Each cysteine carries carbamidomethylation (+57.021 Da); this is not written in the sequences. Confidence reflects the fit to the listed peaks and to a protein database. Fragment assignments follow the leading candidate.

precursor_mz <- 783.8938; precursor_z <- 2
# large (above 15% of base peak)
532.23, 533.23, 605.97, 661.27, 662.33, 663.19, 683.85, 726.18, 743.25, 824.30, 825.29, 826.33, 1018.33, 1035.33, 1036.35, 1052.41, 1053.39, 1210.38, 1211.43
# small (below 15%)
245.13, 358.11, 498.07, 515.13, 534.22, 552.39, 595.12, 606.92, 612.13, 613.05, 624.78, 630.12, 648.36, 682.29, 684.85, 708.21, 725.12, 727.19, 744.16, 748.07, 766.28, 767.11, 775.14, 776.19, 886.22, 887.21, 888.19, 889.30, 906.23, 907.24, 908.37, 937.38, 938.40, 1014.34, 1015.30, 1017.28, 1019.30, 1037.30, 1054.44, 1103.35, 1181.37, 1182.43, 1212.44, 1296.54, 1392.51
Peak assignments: {"532.23": "y4", "824.30": "y6", "661.27": "y5", "1035.33": "b9", "726.18": "b7-NH3", "683.85": "y11²⁺", "1018.33": "b9-NH3", "1036.35": "b9 13C", "1052.41": "y8", "743.25": "b7", "1019.30": "b9-NH3 13C", "358.11": "a4", "906.23": "b8", "889.30": "b8-NH3", "727.19": "b7-NH3 13C", "613.05": "b6-NH3", "515.13": "b5", "1017.28": "b9-H2O", "630.12": "b6", "937.38": "y7", "744.16": "b7 13C", "648.36": "y10²⁺", "907.24": "b8 13C", "888.19": "b8-H2O", "612.13": "b6-H2O", "498.07": "b5-NH3", "1392.51": "b12", "1181.37": "y9"}
Matches:
- SLANEDIYEPFLR | high
Elemental formula: C71H107N17O23; Precursor mass error: +0.3 ppm; Stretches of unproven order: S1-L2, P10-L12

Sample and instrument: Protease used: trypsin. Fragmentation by CID. The fragment scans are low resolution (about ±0.5 m/z).